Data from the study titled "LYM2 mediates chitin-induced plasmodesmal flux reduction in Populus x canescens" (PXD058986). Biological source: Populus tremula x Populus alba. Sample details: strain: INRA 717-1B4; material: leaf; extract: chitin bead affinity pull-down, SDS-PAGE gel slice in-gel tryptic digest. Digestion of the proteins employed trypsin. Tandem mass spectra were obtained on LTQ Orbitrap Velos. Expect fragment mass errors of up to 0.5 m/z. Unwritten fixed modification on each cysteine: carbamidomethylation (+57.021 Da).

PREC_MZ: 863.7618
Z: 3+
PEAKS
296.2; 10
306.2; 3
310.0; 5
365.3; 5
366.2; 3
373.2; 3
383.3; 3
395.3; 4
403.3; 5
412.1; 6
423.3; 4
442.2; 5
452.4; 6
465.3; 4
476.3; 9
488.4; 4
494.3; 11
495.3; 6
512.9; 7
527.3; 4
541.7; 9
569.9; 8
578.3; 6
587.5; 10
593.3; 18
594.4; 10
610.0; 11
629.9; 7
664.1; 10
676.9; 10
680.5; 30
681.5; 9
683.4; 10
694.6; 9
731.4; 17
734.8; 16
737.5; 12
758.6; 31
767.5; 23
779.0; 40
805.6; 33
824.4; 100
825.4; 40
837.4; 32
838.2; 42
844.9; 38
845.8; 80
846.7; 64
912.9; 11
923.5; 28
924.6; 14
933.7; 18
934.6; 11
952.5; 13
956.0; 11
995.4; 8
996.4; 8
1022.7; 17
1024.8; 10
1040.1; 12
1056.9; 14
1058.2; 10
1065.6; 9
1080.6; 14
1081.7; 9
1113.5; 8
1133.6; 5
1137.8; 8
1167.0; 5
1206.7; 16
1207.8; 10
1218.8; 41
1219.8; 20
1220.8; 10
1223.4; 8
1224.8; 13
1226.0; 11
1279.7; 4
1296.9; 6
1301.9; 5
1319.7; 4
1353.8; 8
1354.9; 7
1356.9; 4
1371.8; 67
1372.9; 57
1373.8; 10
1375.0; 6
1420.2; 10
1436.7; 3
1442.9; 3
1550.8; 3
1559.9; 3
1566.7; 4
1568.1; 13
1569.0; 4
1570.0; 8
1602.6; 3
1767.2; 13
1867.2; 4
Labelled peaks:
- y3, 365.3
- y4-H2O, 476.3
- y4, 494.3
- b5, 578.3
- y5, 593.3
- y12++, 610.0
- y6, 680.5
- y6 iso1, 681.5
- y13++, 683.4
- b13++, 734.8
- y7, 767.5
- b7, 805.6
- y8, 824.4
- y8 iso1, 825.4
- y9, 923.5
- y9 iso1, 924.6
- b8 or y18-H2O++, 933.7
- y10, 1022.7
- b21++, 1113.5
- b10, 1137.8
- b11-H2O, 1206.7
- b11-H2O iso1, 1207.8
- y12, 1218.8
- y12 iso1, 1219.8
- b11, 1224.8
- b11 iso1, 1226.0
- b12-H2O, 1353.8
- b12-H2O iso1, 1354.9
- b12, 1371.8
- b12 iso1, 1372.9
- b14-NH3, 1550.8
Candidates, best first:
#1 YGPIM(ox)QVQFGSFPVVVGSSVEM(ox)AK | 99%
Modifications: oxidation on M5 and oxidation on M22; Chemical formula: C117H181N27O35S2; Error: -0.7 ppm; Bond coverage: 14 of 23; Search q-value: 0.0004; From protein: Uncharacterized protein (POPTR_001G167900, B9N7D9); Location: 62-85; Measured neutral mass: 2588.264 Da; Stretches of unproven order: Y1-M5, Q6-V7, Q8-G10, M22-K24